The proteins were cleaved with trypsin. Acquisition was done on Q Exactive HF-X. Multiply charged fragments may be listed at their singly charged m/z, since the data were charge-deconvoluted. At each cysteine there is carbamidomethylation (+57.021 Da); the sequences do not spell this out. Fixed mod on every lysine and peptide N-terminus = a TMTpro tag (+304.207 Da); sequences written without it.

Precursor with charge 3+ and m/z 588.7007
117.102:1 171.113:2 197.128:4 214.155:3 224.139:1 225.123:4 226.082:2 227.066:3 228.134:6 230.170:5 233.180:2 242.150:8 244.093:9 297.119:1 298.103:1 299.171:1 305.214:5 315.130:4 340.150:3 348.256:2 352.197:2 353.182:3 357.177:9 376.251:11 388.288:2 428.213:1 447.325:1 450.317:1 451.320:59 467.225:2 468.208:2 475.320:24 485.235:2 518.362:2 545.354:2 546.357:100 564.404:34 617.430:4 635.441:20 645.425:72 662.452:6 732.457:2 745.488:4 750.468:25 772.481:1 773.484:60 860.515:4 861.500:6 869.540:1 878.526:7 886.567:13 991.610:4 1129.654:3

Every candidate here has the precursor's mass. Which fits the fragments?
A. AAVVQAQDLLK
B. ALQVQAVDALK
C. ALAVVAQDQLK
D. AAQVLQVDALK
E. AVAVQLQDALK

E, peptide AVAVQLQDALK. Matching b and y ions: 7 for A, 6 for B, 3 for C, 6 for D and 13 for E.

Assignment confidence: 99%
Assignments: [(546.357, "b3"), (645.425, "b4"), (773.484, "b5"), (451.320, "y1"), (564.404, "y2"), (750.468, "y4"), (475.320, "b2"), (635.441, "y3"), (886.567, "b6"), (376.251, "b1"), (357.177, "int(LQD)"), (244.093, "int(QD)"), (242.150, "int(QL)"), (878.526, "y5"), (228.134, "int(VQ)"), (861.500, "y5-NH3"), (305.214, "cleaved tag"), (617.430, "y3-H2O"), (860.515, "y5-H2O"), (315.130, "int(QDA)"), (745.488, "a5"), (991.610, "y6"), (1129.654, "b8"), (214.155, "int(QL-CO)"), (485.235, "int(QLQD)"), (518.362, "a3"), (348.256, "a1"), (732.457, "y4-H2O"), (171.113, "int(VA)"), (447.325, "a2"), (428.213, "int(LQDA)"), (299.171, "int(AVQ)"), (869.540, "b6-NH3")]